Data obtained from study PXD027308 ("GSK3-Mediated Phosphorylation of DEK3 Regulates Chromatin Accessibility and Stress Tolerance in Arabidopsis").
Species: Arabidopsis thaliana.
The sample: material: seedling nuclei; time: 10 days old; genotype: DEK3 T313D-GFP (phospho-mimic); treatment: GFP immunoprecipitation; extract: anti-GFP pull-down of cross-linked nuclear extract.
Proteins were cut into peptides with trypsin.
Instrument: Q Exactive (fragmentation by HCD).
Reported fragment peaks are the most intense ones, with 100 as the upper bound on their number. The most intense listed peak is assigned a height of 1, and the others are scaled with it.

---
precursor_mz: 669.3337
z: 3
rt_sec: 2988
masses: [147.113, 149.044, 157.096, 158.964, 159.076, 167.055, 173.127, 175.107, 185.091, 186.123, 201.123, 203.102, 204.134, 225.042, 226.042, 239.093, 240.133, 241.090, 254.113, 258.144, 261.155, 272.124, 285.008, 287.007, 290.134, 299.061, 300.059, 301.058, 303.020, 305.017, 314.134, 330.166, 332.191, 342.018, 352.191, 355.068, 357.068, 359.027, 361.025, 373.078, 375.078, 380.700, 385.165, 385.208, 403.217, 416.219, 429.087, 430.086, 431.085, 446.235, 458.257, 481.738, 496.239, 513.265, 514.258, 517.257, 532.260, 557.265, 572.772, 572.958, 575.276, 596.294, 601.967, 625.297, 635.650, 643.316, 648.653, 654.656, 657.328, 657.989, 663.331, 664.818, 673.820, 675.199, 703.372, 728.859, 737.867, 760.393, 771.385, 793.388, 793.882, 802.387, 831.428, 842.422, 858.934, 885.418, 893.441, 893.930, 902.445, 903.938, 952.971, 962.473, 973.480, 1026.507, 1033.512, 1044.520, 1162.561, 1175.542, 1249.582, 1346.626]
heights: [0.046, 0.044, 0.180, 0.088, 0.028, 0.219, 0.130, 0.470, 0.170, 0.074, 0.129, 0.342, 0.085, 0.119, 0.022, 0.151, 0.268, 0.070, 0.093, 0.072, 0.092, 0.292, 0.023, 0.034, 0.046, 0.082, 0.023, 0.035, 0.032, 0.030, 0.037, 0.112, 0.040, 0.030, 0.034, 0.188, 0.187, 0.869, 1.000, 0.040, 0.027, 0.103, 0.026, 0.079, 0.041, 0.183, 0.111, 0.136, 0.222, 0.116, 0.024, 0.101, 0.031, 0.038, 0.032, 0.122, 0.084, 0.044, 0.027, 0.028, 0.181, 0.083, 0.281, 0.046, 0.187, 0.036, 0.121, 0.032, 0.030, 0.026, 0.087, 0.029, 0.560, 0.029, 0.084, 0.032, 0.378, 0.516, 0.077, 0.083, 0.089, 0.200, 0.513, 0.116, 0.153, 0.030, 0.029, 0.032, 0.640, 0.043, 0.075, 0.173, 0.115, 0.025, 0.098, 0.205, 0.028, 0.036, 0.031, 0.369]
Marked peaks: 147.113 = y1, 173.127 = int(SL-CO), 175.107 = a2, 185.091 = b2-H2O, 186.123 = y2-H2O, 201.123 = int(SL), 203.102 = b2, 204.134 = y2, 240.133 = int(EK-H2O), 258.144 = int(EK), 261.155 = y3, 272.124 = b3-H2O, 290.134 = b3, 314.134 = int(PSE), 330.166 = int(SLE), 332.191 = y4, 352.191 = y7^2+, 380.700 = y8^2+, 385.208 = b4-H2O, 403.217 = b4, 416.219 = y9^2+, 446.235 = y5, 458.257 = int(SLEK), 481.738 = y10^2+, 517.257 = y11^2+, 532.260 = b5, 557.265 = y6-H2O, 572.772 = y12-H2O^2+, 572.958 = y17^3+, 575.276 = y6, 601.967 = y18^3+, 625.297 = y13^2+, 635.650 = y19^3+, 663.331 = p-H2O^3+, 664.818 = y14-H2O^2+, 673.820 = y14^2+, 703.372 = y7, 728.859 = y15-H2O^2+, 737.867 = y15^2+, 760.393 = y8, 793.388 = y16-H2O^2+, 793.882 = y16-NH3^2+, 802.387 = y16^2+, 831.428 = y9, 858.934 = y17^2+, 893.441 = y18-H2O^2+, 893.930 = y18-NH3^2+, 902.445 = y18^2+, 952.971 = y19^2+, 962.473 = y10, 973.480 = b9, 1026.507 = b10-H2O, 1033.512 = y11, 1044.520 = b10, 1249.582 = y13, 1346.626 = y14
Peptide candidates:
- TTSLEKPSEAMAGKENAGGK, probability 99%
Modifications: none
Matched intensity: 64%
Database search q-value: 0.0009
Measured neutral mass: 2004.979 Da
Residues whose order the peaks leave open: S8-E9